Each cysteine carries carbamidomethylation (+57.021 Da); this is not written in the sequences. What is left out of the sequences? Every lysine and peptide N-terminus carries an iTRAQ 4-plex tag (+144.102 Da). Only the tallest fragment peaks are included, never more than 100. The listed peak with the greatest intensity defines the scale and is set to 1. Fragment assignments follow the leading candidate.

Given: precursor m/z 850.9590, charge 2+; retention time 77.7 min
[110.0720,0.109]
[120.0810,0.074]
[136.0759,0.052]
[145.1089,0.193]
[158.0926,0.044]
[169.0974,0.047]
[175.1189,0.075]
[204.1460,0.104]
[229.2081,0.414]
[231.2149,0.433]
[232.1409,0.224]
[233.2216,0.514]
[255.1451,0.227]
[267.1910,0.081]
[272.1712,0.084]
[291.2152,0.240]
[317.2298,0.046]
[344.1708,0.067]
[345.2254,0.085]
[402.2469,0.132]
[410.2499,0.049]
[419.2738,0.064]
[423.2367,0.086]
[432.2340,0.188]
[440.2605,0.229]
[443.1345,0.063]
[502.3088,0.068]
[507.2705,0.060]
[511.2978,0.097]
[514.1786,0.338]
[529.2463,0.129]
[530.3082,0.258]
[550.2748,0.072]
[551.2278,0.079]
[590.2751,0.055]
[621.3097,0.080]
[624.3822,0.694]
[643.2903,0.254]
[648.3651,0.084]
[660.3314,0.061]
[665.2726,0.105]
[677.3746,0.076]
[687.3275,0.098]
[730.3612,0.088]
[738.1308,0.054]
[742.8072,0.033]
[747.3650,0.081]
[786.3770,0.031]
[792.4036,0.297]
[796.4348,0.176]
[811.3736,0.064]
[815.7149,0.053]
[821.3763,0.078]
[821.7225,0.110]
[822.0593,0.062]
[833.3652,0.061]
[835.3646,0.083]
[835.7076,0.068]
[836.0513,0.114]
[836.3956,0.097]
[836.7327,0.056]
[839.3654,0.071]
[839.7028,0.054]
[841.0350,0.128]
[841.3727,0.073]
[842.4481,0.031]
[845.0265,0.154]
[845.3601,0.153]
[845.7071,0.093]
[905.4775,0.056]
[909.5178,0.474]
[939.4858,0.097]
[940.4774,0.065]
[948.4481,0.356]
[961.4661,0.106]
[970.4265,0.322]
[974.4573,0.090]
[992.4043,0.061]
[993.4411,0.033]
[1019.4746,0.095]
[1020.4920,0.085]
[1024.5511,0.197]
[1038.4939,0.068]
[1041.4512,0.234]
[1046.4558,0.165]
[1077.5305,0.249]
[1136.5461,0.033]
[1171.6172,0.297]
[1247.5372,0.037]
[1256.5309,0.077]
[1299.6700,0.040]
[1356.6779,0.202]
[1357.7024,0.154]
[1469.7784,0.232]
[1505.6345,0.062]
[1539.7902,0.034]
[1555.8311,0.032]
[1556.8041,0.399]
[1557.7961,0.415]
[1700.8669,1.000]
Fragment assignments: 120.0810: imm(F), 145.1089: intact tag, 158.0926: y1-NH3, 175.1189: y1, 204.1460: a1, 232.1409: b1, 255.1451: y2-NH3, 272.1712: y2, 317.2298: a2, 345.2254: b2, 402.2469: b3, 423.2367: y4-NH3, 440.2605: y4, 502.3088: a4, 511.2978: y5, 530.3082: b4, 624.3822: y6, 677.3746: b5, 792.4036: b6, 796.4348: y8, 842.4481: precursor-NH3²⁺, 905.4775: b7, 909.5178: y9, 1024.5511: y10, 1077.5305: b9, 1171.6172: y11, 1299.6700: y12, 1356.6779: y13, 1469.7784: y14
Candidate peptides:
1. SLGQFN(deam)LGDIAPAPR | almost certain, 99%
Formula: C73[13C]3H121N20[15N]O23
Error: +1.1 ppm
Share of listed intensity explained: 34%
Backbone bonds with an ion: 12 of 14
Source protein: Chaperone protein DnaK (dnaK, Q5F6W5)
Organism: Neisseria gonorrhoeae
Neutral mass: 1699.903 Da
Order taken from the database: G8-D9, P12-A13

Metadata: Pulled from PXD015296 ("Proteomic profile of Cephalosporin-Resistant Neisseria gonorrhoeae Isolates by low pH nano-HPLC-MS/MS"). The sample analysed here came from Neisseria gonorrhoeae. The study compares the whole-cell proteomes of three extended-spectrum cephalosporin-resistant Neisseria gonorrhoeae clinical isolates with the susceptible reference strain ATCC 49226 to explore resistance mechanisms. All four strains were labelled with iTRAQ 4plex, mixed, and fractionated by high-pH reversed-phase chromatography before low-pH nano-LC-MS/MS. Conditions of this sample: material: cells; medium: GC agar; time: 20 h growth; extract: whole-cell lysate, tryptic peptides; itraq channels: reference strain ATCC 49226 (114) and three cephalosporin-resistant clinical isolates (115, 116, 117). For digestion, trypsin was used. MS instrument: Q Exactive.